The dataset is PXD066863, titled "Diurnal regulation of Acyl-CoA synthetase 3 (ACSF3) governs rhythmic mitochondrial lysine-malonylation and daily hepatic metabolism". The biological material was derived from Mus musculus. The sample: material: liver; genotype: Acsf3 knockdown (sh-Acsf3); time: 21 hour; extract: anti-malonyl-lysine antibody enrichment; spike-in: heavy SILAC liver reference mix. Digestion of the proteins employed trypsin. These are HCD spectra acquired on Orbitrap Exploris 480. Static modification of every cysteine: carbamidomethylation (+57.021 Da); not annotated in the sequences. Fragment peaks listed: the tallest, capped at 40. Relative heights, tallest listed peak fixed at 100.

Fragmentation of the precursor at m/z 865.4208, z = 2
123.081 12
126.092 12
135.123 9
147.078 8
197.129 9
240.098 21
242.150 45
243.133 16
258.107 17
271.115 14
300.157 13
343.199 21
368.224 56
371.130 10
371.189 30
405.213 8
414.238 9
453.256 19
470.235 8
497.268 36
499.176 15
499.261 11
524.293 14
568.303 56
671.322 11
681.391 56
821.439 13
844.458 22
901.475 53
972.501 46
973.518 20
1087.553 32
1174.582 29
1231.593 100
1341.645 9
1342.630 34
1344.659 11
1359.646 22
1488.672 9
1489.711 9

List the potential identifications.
{"AGLEQGSDAGYLAESQK[+6.0201]": 0.99}

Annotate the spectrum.
135.123 y(1)-H2O | 240.098 EQ-H2O internal | 242.150 b(3) | 243.133 LE internal | 258.107 EQ internal | 300.157 GLE internal | 343.199 a(4) | 368.224 y(3) | 371.189 b(4) | 405.213 AGYL internal | 497.268 y(4) | 568.303 y(5) | 671.322 y(13)-H2O 2+ | 681.391 y(6) | 844.458 y(7) | 901.475 y(8) | 972.501 y(9) | 1087.553 y(10) | 1174.582 y(11) | 1231.593 y(12) | 1341.645 y(13)-H2O | 1342.630 y(13)-NH3 | 1359.646 y(13) | 1488.672 y(14)

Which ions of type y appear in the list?
y3, y4, y5, y6, y7, y8, y9, y10, y11, y12, y13 and y14.

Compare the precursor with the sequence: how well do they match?
The m/z calculates to 865.4204, so the error is +0.5 ppm.